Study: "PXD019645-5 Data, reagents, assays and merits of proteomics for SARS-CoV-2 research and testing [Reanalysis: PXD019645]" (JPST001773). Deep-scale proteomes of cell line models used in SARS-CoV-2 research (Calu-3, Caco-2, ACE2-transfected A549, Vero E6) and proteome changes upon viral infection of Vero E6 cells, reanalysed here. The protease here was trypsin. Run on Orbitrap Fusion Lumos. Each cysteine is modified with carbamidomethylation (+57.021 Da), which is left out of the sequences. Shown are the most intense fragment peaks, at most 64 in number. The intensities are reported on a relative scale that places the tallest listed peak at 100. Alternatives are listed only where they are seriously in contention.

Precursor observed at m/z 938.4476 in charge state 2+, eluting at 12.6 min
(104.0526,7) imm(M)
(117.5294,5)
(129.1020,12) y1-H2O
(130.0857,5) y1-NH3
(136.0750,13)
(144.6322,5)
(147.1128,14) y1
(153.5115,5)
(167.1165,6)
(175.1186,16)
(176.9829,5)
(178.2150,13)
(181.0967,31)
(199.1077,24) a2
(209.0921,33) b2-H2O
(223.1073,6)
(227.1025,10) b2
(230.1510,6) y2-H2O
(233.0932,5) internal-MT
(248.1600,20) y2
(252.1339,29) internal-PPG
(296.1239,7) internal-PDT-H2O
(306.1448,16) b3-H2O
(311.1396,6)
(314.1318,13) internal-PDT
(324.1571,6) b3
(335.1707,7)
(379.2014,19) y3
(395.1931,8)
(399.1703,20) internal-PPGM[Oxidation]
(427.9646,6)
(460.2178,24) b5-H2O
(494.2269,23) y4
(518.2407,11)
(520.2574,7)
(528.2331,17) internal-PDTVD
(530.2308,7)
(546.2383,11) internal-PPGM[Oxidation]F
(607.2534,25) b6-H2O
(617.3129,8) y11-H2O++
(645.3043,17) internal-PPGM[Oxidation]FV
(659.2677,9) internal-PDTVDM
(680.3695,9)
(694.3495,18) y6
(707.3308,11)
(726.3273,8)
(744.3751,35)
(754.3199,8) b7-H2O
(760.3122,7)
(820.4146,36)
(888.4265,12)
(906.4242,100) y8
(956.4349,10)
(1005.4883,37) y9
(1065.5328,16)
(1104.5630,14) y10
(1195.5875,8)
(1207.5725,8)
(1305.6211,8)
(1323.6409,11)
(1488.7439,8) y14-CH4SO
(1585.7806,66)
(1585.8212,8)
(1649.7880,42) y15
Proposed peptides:
#1 EPPPGM[Oxidation]FVVPDTVDMTK: very strong
Mods: oxidation on M6 | Molecular formula: C83H130N18O27S2 | Error: +0.7 ppm | Cleavages seen: 10 of 16 | Order taken from the database: E1-P2, P4-F7, P10-D11, T12-V13